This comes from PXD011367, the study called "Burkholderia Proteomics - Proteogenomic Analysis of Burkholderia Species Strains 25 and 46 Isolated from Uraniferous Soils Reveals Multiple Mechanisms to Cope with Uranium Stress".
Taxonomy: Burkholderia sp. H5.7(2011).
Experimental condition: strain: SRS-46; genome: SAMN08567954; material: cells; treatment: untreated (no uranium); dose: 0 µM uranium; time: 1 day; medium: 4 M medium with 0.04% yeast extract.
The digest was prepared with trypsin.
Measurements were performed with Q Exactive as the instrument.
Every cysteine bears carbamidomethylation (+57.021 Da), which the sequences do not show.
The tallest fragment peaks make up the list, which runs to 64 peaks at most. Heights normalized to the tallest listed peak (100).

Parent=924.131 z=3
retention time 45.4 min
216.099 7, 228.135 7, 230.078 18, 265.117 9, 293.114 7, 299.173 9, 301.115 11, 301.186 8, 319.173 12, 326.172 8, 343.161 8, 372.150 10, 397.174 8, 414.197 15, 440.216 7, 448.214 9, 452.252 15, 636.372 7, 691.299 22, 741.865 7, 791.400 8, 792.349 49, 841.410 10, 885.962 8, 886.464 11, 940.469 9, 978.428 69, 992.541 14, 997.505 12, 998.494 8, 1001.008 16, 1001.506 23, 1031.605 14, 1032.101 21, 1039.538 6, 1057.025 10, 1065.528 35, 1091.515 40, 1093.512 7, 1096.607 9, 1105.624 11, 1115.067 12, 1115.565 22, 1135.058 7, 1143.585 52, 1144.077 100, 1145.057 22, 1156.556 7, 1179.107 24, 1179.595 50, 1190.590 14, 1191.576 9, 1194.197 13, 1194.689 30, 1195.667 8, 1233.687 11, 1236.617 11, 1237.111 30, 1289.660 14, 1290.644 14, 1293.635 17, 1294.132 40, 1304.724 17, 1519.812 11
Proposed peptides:
#1 ALNDAGVETERPIDVVIWTNEEGSR [99%]
Modifications: none
Monoisotopic mass: 2769.3570 Da
Intensity explained: 66%
Explained peaks: 319.173 = y3 | 448.214 = y4 | 691.299 = y6 | 792.349 = y7 | 978.428 = y8 | 1091.515 = y9 | 1190.590 = y10 | 1289.660 = y11 | 885.962 = y15^2 | 1001.008 = y17^2 | 1065.528 = y18^2 | 1115.067 = y19^2 | 1143.585 = y20^2 | 1179.107 = y21^2 | 1236.617 = y22^2 | 1293.635 = y23^2 | 299.173 = b3 | 414.197 = b4 | 1156.556 = b11 | 216.099 = y4-NH3^2 | 1057.025 = y18-NH3^2 | 1135.058 = y20-NH3^2 | 397.174 = b4-NH3 | 228.135 = internal-LN | 230.078 = internal-ND | 301.115 = internal-NDA | 326.172 = internal-PID | 343.161 = internal-LND | 886.464 = y15^2+i | 1001.506 = y17^2+i | 1115.565 = y19^2+i | 1144.077 = y20^2+i | 1237.111 = y22^2+i | 1294.132 = y23^2+i